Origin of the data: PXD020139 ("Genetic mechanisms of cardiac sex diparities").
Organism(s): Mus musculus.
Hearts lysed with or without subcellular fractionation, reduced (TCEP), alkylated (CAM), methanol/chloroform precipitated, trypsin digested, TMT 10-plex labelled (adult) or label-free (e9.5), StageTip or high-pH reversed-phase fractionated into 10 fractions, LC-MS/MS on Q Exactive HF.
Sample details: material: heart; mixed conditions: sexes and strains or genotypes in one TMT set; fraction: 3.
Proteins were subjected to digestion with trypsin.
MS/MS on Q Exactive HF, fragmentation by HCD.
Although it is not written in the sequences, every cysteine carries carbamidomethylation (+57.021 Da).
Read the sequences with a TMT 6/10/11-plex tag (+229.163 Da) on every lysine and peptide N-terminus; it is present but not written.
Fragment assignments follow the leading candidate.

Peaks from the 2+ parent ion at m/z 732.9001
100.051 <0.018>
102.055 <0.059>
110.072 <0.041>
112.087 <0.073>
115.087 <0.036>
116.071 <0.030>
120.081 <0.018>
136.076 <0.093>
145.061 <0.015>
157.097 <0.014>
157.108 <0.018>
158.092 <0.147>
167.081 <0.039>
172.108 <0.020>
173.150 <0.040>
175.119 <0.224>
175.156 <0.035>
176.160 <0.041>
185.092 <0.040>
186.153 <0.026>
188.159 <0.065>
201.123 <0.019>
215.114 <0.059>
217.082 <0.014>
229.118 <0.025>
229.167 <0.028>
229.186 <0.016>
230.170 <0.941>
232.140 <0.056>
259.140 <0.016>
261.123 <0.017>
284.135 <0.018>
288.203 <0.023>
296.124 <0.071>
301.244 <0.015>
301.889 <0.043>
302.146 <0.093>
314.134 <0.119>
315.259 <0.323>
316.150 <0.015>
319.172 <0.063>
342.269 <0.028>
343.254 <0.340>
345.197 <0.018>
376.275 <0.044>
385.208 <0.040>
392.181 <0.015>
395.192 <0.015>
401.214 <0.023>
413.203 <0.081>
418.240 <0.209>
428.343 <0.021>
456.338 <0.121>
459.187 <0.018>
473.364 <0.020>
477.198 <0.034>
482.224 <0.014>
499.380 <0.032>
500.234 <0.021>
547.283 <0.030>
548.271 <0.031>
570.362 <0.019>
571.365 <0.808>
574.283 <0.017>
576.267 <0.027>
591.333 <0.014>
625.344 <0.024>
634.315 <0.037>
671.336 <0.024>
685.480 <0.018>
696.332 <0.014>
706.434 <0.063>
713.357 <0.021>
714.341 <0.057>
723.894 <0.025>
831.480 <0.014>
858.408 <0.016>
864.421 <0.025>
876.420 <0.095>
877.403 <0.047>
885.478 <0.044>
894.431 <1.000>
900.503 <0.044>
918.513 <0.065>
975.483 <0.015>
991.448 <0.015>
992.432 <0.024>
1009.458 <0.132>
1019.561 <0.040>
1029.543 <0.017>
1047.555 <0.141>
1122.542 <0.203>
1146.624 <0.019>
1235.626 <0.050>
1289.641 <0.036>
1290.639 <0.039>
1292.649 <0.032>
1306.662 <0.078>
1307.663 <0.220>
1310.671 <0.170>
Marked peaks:
y(1): 175.12
y(2): 232.14
y(3): 319.17
y(4): 418.24
y(5): 547.28
y(6): 634.32
y(8): 894.43
y(9): 1009.46
y(10): 1122.54
b(1): 343.25
b(2): 456.34
b(3): 571.37
b(5): 831.48
b(6): 918.51
b(7): 1047.56
b(8): 1146.62
y(1)-H2O: 157.11
y(1)-NH3: 158.09
y(2)-NH3: 215.11
y(3)-NH3: 302.15
y(4)-NH3: 401.21
y(7)-H2O: 713.36
y(7)-NH3: 714.34
y(8)-H2O: 876.42
y(8)-NH3: 877.40
y(9)-H2O: 991.45
y(9)-NH3: 992.43
b(6)-H2O: 900.50
b(7)-H2O: 1029.54
a(1): 315.26
a(2): 428.34
a(7): 1019.56
prec-H2O 2+: 723.89
int(SG): 145.06
int(PS-CO): 157.10
int(PS-H2O): 167.08
int(PS): 185.09
int(LD-CO): 201.12
int(SE): 217.08
int(LD): 229.12
int(YP): 261.12
int(PSE-H2O): 296.12
int(PSE): 314.13
int(SEV): 316.15
int(LDY): 392.18
int(PSEV): 413.20
int(YPSE): 477.20
int(PSEVS): 500.23
imm E: 102.06
imm R-NH3: 112.09
imm Y: 136.08
whole tag: 230.17
Assignment: ILDYPSEVSGR
Confidence: 99%
Competing matches: nothing close
Modifications: only the fixed ones; Formula: C62[13C]4H106N15[15N]O21; Calculated mass: 1463.7823 Da; Precursor mass error: +2.3 ppm; Bond coverage: 9 of 10; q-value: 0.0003; Order not fixed by the main ion series: Y4-P5